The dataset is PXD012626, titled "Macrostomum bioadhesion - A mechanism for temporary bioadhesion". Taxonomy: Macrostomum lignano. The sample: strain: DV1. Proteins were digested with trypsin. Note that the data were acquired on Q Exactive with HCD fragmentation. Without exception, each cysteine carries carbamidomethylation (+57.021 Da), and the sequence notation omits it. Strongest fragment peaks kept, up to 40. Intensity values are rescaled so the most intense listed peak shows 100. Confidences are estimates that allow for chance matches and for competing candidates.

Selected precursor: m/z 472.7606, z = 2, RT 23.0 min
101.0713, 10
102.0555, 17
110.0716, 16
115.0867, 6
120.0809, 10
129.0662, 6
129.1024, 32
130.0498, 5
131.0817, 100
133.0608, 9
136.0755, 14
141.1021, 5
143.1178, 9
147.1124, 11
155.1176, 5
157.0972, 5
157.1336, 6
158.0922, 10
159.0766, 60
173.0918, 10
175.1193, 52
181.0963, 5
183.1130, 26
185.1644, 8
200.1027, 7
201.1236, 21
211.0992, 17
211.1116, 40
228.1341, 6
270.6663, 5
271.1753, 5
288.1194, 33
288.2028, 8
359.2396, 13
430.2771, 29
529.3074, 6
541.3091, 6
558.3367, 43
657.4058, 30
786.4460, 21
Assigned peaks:
y1: 175.1193
y2: 288.2028
y3: 359.2396
y4: 430.2771
y5: 558.3367
y6: 657.4058
y7: 786.4460
b2: 159.0766
b3: 288.1194
y1-NH3: 158.0922
y2-NH3: 271.1753
y5-NH3: 541.3091
a2: 131.0817
QA internal: 200.1027
VQ internal: 228.1341
immonium Q: 101.0713
immonium E: 102.0555
Peptide: SAEVQAALR (99%)
Elemental formula: C39H69N13O14; Theoretical neutral mass: 943.5087 Da; Share of listed intensity explained: 62%; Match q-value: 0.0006